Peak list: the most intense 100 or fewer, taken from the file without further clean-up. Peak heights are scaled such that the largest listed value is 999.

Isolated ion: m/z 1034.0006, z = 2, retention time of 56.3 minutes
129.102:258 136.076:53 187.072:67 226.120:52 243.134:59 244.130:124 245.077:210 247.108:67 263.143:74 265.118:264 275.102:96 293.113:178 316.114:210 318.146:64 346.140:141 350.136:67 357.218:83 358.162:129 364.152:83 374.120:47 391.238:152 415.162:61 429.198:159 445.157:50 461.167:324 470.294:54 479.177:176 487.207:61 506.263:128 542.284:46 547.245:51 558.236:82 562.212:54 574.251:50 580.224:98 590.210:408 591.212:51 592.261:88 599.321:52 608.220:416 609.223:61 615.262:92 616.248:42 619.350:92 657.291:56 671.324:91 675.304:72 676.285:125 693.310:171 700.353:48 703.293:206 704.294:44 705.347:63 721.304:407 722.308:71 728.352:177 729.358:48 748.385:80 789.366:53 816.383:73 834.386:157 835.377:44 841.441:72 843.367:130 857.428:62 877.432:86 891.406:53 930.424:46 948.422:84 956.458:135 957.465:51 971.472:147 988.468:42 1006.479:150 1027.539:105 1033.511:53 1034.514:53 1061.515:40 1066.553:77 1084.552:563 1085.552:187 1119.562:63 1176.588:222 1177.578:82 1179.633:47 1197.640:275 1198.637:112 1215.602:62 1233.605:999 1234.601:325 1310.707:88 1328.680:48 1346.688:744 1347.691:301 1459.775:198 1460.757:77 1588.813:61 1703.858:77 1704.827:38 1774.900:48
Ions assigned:
263.143	y2
391.238	y3
506.263	y4
619.350	y5
748.385	y6
877.432	y7
1006.479	y8
1119.562	y9
1176.588	y10
1233.605	y11
1346.688	y12
1459.775	y13
1588.813	y14
1703.858	y15
1774.900	y16
293.113	b2
364.152	b3
479.177	b4
608.220	b5
721.304	b6
834.386	b7
891.406	b8
948.422	b9
1061.515	b10
988.468	y8-H2O
1215.602	y11-H2O
1328.680	y12-H2O
275.102	b2-H2O
346.140	b3-H2O
461.167	b4-H2O
590.210	b5-H2O
703.293	b6-H2O
816.383	b7-H2O
930.424	b9-H2O
265.118	a2
580.224	a5
693.310	a6
187.072	AD internal
243.134	EI internal
244.130	DK internal
245.077	DE internal
316.114	ADE internal
350.136	YAD internal
358.162	DEI internal
429.198	ADEI internal
487.207	EELD internal
136.076	imm(Y)
591.212	b5-H2O 13C
609.223	b5 13C
704.294	b6-H2O 13C
722.308	b6 13C
1234.601	y11 13C
1347.691	y12 13C
Peptide candidates: {"EYADEILGGLEEELDKIM": 0.99}
PTMs: none
Molecular formula: C90H143N19O34S
Calculated monoisotopic mass: 2065.9766 Da
Error: +4.9 ppm
Cleavages seen: 15 of 17
Protein: ATPase (SAMN02745219_02880, A0A1M6KGH9)
Neutral mass: 2065.987 Da

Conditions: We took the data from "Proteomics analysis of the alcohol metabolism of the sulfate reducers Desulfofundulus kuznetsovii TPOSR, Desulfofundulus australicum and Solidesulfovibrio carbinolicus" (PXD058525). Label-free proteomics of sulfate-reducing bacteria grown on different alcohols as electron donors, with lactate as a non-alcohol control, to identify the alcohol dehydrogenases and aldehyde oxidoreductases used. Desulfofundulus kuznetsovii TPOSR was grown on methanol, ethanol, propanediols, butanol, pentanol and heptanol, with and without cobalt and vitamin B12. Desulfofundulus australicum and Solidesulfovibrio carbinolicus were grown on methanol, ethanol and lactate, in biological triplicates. Experimental condition: organism: Desulfofundulus kuznetsovii; strain: TPOSR; material: cells; genotype: wild type; treatment: electron donor: butanol; dose: 5 mM; medium: sulfate basal medium with cobalt and vitamin B12; time: mid-exponential phase; setting: 55 °C. Digestion enzyme: trypsin. Recorded with HCD fragmentation (instrument: Orbitrap Exploris 480).